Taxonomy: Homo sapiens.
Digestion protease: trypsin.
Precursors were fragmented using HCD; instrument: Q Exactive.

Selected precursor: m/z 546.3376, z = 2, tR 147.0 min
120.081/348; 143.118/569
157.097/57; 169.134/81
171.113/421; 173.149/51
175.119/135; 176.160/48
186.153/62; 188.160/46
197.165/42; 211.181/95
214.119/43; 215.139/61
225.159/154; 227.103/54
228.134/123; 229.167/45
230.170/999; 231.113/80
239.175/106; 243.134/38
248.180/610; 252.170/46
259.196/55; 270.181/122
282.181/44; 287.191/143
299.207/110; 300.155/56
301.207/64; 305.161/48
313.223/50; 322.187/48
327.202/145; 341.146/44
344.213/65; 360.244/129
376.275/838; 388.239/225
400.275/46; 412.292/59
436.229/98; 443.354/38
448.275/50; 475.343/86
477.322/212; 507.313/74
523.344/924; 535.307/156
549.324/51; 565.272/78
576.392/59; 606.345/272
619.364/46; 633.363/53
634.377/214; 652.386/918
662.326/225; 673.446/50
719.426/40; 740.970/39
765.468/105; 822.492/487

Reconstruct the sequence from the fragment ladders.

The precursor, m/z 546.3376 with charge state 2+, has neutral mass 1090.661 Da.

y series, read from the C-terminus, beginning at water plus a proton (19.018):
y1 376.275: +357.257 = K(+229.16)
y2 523.344: +147.069 = F
y3 652.386: +129.042 = E
y4 765.468: +113.082 = L/I
y5 822.492: +57.024 = G
The gap from the last y ion to the whole peptide (MH+) is 269.18, which corresponds to perhaps L/I + R (order unknown)

b ladder from the N-terminus, baseline proton = 1.007:
b2 171.113: +170.106 = perhaps A + V, or G + L/I (order unknown)
b3 270.181: +99.068 = V
b4 327.202: +57.021 = G

Combined: <170.106>VGLEFK[+229.1629]. These steps give only the mass of each gap. Leu and Ile weigh the same, so both are written L.

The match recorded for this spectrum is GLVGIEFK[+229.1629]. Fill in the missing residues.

170.106 = GL (calculated 170.106)
Its calculated mass is 1090.659 Da, and the precursor gives 1090.661.

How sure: confident, 99%
Marked peaks:
376.28	y1
523.34	y2
652.39	y3
765.47	y4
822.49	y5
171.11	b2
270.18	b3
327.20	b4
634.38	y3-18
252.17	b3-18
143.12	a2
299.21	a4
157.10	int(VG)
215.14	int(IE-28)
243.13	int(IE)
300.16	int(GIE)
120.08	F immonium
230.17	cleaved tag